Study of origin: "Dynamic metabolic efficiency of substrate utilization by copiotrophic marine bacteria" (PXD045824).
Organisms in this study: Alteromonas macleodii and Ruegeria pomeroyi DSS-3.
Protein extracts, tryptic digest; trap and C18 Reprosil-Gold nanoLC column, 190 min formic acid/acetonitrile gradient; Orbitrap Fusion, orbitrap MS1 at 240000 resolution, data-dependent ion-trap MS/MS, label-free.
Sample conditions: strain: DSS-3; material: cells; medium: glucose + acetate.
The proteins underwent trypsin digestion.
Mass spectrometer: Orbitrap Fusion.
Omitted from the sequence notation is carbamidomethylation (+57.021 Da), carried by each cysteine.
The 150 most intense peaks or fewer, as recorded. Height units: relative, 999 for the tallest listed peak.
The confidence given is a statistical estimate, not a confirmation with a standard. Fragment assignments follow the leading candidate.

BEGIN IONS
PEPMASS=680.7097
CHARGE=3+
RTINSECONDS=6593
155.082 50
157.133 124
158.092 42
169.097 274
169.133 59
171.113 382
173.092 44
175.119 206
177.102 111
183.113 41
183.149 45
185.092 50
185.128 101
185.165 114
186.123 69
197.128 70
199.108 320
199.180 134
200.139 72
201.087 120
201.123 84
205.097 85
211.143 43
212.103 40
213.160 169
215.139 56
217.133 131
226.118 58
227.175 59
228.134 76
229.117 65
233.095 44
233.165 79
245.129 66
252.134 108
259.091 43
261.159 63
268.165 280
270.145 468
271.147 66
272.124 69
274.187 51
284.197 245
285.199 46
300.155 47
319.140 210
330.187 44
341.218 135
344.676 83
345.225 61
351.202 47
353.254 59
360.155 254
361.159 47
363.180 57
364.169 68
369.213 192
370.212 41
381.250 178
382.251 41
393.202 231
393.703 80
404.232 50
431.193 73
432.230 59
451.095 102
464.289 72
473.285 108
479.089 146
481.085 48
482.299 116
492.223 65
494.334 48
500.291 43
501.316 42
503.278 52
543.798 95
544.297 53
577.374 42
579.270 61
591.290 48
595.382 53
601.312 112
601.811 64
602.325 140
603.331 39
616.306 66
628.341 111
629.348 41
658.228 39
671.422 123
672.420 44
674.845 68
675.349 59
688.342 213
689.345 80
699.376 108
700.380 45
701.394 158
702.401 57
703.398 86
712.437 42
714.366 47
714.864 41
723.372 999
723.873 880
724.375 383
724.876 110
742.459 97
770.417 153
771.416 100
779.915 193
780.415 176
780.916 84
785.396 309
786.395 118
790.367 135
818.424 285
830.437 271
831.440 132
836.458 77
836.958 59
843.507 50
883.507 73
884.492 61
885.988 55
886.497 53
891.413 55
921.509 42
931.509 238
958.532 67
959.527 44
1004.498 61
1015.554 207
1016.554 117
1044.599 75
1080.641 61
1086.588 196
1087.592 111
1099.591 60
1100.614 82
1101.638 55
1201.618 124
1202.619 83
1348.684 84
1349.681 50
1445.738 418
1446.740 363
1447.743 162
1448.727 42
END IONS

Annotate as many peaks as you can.
ion	m/z
y1	175.119
y3	345.225
y4	473.285
y5	602.325
y6	701.394
y6(2+)	351.202
y7	830.437
y8	958.532
y9	1015.554
y10	1086.588
y10(2+)	543.798
y11	1201.618
y11(2+)	601.312
y12	1348.684
y12(2+)	674.845
y13	1445.738
y13(2+)	723.372
y14(2+)	779.915
y15(2+)	836.458
y16(2+)	885.988
y17(2+)	921.509
b2	199.108
b3	270.145
b4	369.213
b5	482.299
b6	595.382
y1-NH3	158.092
y13-H2O(2+)	714.366
b3-H2O	252.134
b5-H2O	464.289
b6-H2O	577.374
a2	171.113
a4	341.218
internal PA	169.097
internal IP-CO	183.149
internal VL-CO	185.165
internal GK	186.123
internal LI-CO	199.180
internal EV-CO	201.123
internal IP	211.143
internal VL	213.160
internal PF-CO	217.133
internal LI	227.175
internal EV	229.117
internal PF	245.129
internal PAV	268.165
internal AVL	284.197
internal PFD	360.155
internal PAVL	381.250
internal PFDA	431.193
internal PAVLI	494.334
internal PFDAGK	616.306
b3 M+1	271.147
internal AVL M+1	285.199
internal PFD M+1	361.159
b4 M+1	370.212
internal PAVL M+1	382.251
y10(2+) M+1	544.297
y11(2+) M+1	601.811
y5 M+1	603.331
y12(2+) M+1	675.349
y6 M+1	702.401
y13-H2O(2+) M+1	714.864
y13(2+) M+1	723.873
y13(2+) M+2	724.375
y13(2+) M+3	724.876
y14(2+) M+1	780.415
y14(2+) M+2	780.916
y7 M+1	831.440
y15(2+) M+1	836.958
y16(2+) M+1	886.497
y8 M+1	959.527
y9 M+1	1016.554
y10 M+1	1087.592
y11 M+1	1202.619
y12 M+1	1349.681
y13 M+1	1446.740
y13 M+2	1447.743

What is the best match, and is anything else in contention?
  TPAVLIPFDAGKEVEQGLR (prob. 99%)

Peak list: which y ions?
y1, y3, y4, y5, y6, y7, y8, y9, y10, y11, y12, y13, y14, y15, y16 and y17.

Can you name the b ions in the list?
b2, b3, b4, b5 and b6.

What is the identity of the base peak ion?
The m/z 723.372 peak is y13(2+), meaning the last 13 residues (PFDAGKEVEQGLR), charge 2+.